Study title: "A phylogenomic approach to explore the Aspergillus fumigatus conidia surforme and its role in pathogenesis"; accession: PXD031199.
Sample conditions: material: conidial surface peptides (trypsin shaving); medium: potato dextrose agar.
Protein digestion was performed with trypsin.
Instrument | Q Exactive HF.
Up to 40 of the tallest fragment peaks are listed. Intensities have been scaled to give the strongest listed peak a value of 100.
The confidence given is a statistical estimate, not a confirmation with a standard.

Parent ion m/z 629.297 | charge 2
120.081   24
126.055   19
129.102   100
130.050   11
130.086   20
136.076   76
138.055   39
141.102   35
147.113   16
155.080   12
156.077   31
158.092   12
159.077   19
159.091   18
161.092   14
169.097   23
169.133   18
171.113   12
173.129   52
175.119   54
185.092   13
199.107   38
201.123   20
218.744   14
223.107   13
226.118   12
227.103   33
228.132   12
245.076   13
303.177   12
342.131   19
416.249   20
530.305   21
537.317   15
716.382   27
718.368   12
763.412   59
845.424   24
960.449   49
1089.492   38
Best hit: APEDEWQVQR (prob. 99%)
Modifications: none; Elemental formula: C54H80N16O19; Matched intensity: 31%; Cleavages seen: 7 of 9; Specificity: one end was not made by the enzyme; Residues the ladder does not order: A1-P2, Q7-V8
Labelled peaks:
a2 141.102
y1-17 158.092
W immonium 159.091
b2 169.097
y1 175.119
y2 303.177
PED internal 342.131
y4 530.305
y5 716.382
y6 845.424
y7 960.449
y8 1089.492